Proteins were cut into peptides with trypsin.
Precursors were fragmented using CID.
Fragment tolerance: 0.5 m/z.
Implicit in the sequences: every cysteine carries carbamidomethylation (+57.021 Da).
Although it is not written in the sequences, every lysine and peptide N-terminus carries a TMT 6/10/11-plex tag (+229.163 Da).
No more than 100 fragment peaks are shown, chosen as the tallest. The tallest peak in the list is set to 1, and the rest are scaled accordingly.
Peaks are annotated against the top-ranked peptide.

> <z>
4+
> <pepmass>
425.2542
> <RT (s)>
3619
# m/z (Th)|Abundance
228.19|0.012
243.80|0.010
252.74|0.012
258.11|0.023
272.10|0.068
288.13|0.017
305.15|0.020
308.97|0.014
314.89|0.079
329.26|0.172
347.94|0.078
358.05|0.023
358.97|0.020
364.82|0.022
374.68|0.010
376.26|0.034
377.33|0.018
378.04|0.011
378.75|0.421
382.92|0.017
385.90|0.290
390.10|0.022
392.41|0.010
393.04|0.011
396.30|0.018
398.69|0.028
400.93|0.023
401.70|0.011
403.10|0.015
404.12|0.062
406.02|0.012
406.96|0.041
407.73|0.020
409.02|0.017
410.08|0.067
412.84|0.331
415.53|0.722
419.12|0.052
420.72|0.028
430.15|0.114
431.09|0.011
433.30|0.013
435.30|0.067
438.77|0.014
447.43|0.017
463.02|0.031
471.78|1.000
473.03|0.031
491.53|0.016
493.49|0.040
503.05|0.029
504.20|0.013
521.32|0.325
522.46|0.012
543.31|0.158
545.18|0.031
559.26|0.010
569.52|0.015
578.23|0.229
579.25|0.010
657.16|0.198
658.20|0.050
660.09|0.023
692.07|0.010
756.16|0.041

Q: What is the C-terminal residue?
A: Lysine, written K.

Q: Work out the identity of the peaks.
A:
y1 376.26
y5++ 415.53
y6++ 471.78
y7++ 521.32
y8++ 578.23
y8+++ 385.90
b2 430.15
b3 543.31
b4 657.16
b4++ 329.26
b5++ 378.75
b6++ 435.30
b2 isotope 431.09
b4 isotope 658.20

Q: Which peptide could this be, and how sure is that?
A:
#1 EALNVINTHTK (prob. 99%)

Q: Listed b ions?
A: b2, b3, b4, b5 and b6.